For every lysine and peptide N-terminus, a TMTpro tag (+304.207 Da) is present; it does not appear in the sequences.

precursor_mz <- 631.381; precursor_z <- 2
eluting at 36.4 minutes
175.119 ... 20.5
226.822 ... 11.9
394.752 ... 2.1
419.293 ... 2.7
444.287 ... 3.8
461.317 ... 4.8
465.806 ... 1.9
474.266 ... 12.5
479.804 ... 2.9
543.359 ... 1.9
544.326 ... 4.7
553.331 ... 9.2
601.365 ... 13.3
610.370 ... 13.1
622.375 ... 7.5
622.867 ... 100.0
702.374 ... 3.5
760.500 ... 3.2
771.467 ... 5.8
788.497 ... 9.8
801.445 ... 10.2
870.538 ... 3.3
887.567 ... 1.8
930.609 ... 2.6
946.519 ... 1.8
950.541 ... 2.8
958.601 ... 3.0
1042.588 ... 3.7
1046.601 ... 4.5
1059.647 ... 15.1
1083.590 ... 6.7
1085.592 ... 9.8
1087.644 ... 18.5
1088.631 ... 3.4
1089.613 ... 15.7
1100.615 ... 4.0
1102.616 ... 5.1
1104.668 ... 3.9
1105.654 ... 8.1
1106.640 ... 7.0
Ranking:
* RVVEVAER | 0.98
Elemental formula: C48[13C]7H97N15[15N]2O16
Monoisotopic mass: 1260.7475 Da
Bonds covered: 6 of 7
Residues whose order the peaks leave open: V3-E4
Marked peaks:
175.119 ... 20.5 y1
226.822 ... 11.9 unknown
394.752 ... 2.1 b4++
419.293 ... 2.7 unknown
444.287 ... 3.8 b5++
461.317 ... 4.8 b1
465.806 ... 1.9 unknown
474.266 ... 12.5 y4
479.804 ... 2.9 b6++
543.359 ... 1.9 b2-NH3
544.326 ... 4.7 b7++
553.331 ... 9.2 unknown
601.365 ... 13.3 unknown
610.370 ... 13.1 unknown
622.375 ... 7.5 parent-H2O++
622.867 ... 100.0 parent-NH3++
702.374 ... 3.5 y6
760.500 ... 3.2 a4
771.467 ... 5.8 b4-NH3
788.497 ... 9.8 b4
801.445 ... 10.2 y7
870.538 ... 3.3 b5-NH3
887.567 ... 1.8 b5
930.609 ... 2.6 a6
946.519 ... 1.8 unknown
950.541 ... 2.8 unknown
958.601 ... 3.0 b6
1042.588 ... 3.7 unknown
1046.601 ... 4.5 unknown
1059.647 ... 15.1 a7
1083.590 ... 6.7 unknown
1085.592 ... 9.8 unknown
1087.644 ... 18.5 b7
1088.631 ... 3.4 unknown
1089.613 ... 15.7 unknown
1100.615 ... 4.0 unknown
1102.616 ... 5.1 unknown
1104.668 ... 3.9 unknown
1105.654 ... 8.1 unknown
1106.640 ... 7.0 unknown

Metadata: Digestion protease: trypsin. Acquisition was done on Orbitrap Fusion Lumos.